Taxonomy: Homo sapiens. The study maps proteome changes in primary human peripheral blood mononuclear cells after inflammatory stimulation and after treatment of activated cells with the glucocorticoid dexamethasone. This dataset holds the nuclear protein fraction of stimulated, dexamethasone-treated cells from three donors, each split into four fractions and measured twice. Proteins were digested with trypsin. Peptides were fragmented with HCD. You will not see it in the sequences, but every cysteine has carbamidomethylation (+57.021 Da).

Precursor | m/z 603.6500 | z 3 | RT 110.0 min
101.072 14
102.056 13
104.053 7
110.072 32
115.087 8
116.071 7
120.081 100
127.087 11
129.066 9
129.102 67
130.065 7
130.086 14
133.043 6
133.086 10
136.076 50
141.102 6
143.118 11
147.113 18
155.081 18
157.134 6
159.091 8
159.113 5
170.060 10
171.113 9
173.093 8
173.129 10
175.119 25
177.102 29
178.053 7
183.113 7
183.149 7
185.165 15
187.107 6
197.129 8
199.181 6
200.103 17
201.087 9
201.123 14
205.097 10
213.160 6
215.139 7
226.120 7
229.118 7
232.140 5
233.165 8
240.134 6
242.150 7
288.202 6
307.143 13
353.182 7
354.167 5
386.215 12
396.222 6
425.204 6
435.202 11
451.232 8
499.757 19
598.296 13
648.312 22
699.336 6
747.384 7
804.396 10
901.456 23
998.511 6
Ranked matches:
#1 GAAQLAELGPPGVGGVGACK 0.99
Modifications: only the fixed ones
Elemental formula: C77H129N23O25S
Monoisotopic mass: 1807.9251 Da
Precursor error: +1.7 ppm
Share of listed intensity explained: 32%
Backbone bonds with an ion: 10 of 19
Protein's organism: Homo sapiens
Precursor neutral mass: 1807.928 Da
Identified fragments: 147.113 [y1], 307.143 [y2], 435.202 [y4], 648.312 [y7], 747.384 [y8], 804.396 [y9], 901.456 [y10], 451.232 [y10++], 998.511 [y11], 499.757 [y11++], 129.066 [b2], 200.103 [b3], 129.102 [y1-H2O], 130.086 [y1-NH3], 101.072 [a2], 102.056 [imm(E)], 133.043 [imm(C(cam))]